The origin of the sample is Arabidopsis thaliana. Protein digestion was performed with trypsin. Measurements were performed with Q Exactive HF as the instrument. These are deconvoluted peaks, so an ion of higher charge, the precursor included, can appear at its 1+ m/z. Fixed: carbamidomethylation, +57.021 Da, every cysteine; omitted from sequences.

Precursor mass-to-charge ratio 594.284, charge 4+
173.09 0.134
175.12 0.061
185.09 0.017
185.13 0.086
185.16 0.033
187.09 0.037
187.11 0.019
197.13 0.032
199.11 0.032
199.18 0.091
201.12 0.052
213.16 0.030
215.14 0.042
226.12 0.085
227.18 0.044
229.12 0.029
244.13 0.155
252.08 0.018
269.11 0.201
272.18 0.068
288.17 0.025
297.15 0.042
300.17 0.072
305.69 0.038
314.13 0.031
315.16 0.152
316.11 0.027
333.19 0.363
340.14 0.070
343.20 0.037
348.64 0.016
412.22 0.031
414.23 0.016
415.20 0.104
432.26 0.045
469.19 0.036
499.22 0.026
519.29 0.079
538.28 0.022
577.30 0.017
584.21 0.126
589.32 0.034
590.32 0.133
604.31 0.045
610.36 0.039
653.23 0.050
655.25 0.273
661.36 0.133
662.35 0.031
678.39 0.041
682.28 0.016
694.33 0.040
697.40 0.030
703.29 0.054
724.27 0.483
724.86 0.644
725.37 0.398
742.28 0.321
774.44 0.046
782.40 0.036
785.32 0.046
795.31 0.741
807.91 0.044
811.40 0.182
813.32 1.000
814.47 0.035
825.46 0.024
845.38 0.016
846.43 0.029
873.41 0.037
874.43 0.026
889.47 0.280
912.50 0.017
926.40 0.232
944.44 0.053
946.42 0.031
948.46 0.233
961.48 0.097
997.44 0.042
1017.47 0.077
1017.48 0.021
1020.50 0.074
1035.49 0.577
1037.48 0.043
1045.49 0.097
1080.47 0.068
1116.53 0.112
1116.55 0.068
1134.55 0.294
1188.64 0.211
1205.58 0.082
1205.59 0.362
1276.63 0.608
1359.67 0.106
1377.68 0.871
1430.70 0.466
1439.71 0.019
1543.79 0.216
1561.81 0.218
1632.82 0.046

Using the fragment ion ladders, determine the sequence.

Precursor at m/z 594.284 and 4+, hence neutral mass 2373.107 Da.

The y ladder begins at 19.018 (water plus a proton) and is read from the C-terminus:
y2 333.19: +314.17 = a gap (could be K + W, in either order)
y3 432.26: +99.07 = V
y? 811.40: +379.14 = a gap of unknown composition
y? 948.46: +137.06 = H
y? 1035.49: +87.03 = S
y? 1134.55: +99.06 = V
y? 1205.59: +71.04 = A
y? 1276.63: +71.04 = A
y? 1377.68: +101.05 = T
y? 1561.81: +184.13 = a gap (could be A + L/I, in either order)
Between the last y ion and the whole peptide (MH+): 812.30 = a gap of unknown composition

The b ions, taken from the N-terminus, build up from a proton (1.007):
b2 269.11: +268.10 = a gap (could be H + M, in either order)
b3 340.14: +71.03 = A
b4 469.19: +129.05 = E
b5 584.21: +115.02 = D
b6 655.25: +71.04 = A
b7 742.28: +87.03 = S
b8 813.32: +71.04 = A
b9 926.40: +113.08 = L/I
b10 997.44: +71.04 = A

Putting the steps together: <268.10>AEDASALATAAVSH<379.14>V<314.17>. This is not a full sequence. L = Leu or Ile.

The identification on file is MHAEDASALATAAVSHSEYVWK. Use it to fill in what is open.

MH accounts for the 268.10 gap (calc. 268.099).
SEY accounts for the 379.14 gap (calc. 379.138).
WK accounts for the 314.17 gap (calc. 314.174).
The whole peptide comes to 2373.106 Da, against 2373.107 measured.

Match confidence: secure
Fragment ions: internal AT at 173.09 | internal AL at 185.13 | internal ATA-H2O at 226.12 | internal ATA at 244.13 | b2 at 269.11 | internal ATAA at 315.16 | internal AED at 316.11 | y2 at 333.19 | b3 at 340.14 | internal ASAL at 343.20 | y3 at 432.26 | b4 at 469.19 | b10(2+) at 499.22 | b5 at 584.21 | b6 at 655.25 | b7-H2O at 724.27 | y13(2+) at 724.86 | b7 at 742.28 | a8 at 785.32 | b8-H2O at 795.31 | y15-H2O(2+) at 807.91 | y6 at 811.40 | b8 at 813.32 | b9 at 926.40 | y7 at 948.46 | b10 at 997.44 | y8-H2O at 1017.48 | y8 at 1035.49 | b11-H2O at 1080.47 | y9-H2O at 1116.55 | y9 at 1134.55 | y10 at 1205.59 | y11 at 1276.63 | y12-H2O at 1359.67 | y12 at 1377.68 | y13-H2O at 1430.70 | y14-H2O at 1543.79 | y14 at 1561.81 | y15 at 1632.82